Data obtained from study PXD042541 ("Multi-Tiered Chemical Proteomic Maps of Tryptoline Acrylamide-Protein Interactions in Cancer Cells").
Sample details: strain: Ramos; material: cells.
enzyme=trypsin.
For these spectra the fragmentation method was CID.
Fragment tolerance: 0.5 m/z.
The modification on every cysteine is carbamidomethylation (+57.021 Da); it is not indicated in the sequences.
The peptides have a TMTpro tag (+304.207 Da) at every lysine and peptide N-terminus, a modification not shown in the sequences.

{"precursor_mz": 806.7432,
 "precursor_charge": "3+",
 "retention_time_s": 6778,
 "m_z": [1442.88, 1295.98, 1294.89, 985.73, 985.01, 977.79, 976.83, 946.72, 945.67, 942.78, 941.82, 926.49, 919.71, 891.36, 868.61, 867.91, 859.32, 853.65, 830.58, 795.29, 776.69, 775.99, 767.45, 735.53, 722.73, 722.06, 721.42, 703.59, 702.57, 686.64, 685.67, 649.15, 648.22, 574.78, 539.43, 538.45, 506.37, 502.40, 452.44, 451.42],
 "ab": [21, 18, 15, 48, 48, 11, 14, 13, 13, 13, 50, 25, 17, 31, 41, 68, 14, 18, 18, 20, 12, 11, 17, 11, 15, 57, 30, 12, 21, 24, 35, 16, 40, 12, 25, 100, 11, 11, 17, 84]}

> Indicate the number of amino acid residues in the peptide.
It contains 15 residues.

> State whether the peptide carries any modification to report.
No modifications to list.

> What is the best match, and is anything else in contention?
  NSPVDQSDFFYEFSK (prob. 99%)

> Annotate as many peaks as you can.
538.45 = y2; 451.42 = y1; 648.22 = b9²⁺; 685.67 = y3; 721.42 = b10²⁺; 539.43 = y2 iso1; 702.57 = b4; 452.44 = y1 iso1; 1294.89 = b9; 859.32 = y11²⁺; 945.67 = b6; 703.59 = b4 iso1; 574.78 = b8²⁺; 506.37 = b2

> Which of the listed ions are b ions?
b2, b4, b6, b8, b9 and b10.

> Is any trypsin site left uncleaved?
No missed cleavages.

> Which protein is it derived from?
Terminal uridylyltransferase 7 (TUT7, Q5VYS8), residues 938 to 952.

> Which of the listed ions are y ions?
y1, y2, y3 and y11.